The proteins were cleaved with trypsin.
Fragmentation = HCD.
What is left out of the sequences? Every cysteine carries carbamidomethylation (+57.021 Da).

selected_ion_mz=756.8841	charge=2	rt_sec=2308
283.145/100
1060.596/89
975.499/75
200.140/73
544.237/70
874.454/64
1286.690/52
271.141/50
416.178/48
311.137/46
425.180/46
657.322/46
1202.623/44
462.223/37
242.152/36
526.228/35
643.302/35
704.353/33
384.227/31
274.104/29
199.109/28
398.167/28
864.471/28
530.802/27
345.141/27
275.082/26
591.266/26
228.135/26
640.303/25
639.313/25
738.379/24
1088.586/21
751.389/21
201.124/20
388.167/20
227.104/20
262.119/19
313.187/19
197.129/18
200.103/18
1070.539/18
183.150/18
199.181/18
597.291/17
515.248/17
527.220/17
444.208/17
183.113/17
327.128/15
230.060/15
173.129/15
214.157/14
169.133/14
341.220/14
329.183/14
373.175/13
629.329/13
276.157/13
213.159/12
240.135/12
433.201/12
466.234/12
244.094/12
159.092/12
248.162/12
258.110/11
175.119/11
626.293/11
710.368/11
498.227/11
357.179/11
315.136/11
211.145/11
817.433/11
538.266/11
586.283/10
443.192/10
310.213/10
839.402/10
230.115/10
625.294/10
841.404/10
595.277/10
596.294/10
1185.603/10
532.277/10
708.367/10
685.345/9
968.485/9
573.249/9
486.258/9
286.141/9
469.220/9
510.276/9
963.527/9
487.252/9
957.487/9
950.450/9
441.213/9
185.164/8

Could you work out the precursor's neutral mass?
Result 1511.754 Da; calc: (m/z − 1.00728) × 2.

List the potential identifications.
  YFNLTGILEGEEK (99%)

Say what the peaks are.
276.157 y2, 462.223 y4, 591.266 y5, 704.353 y6, 817.433 y7, 874.454 y8, 975.499 y9, 1088.586 y10, 1202.623 y11, 311.137 b2, 425.180 b3, 538.266 b4, 639.313 b5, 388.167 y3-NH3, 444.208 y4-H2O, 573.249 y5-H2O, 957.487 y9-H2O, 1185.603 y11-NH3, 283.145 a2, 510.276 a4, 329.183 internal NLT
Likely co-fragmented peptide: NIPEPVLINYWR (2+, m/z 757.42): 175.119 y1, 228.135 b2, 751.389 y5, 864.471 y6, 1060.596 y8, 1286.690 y10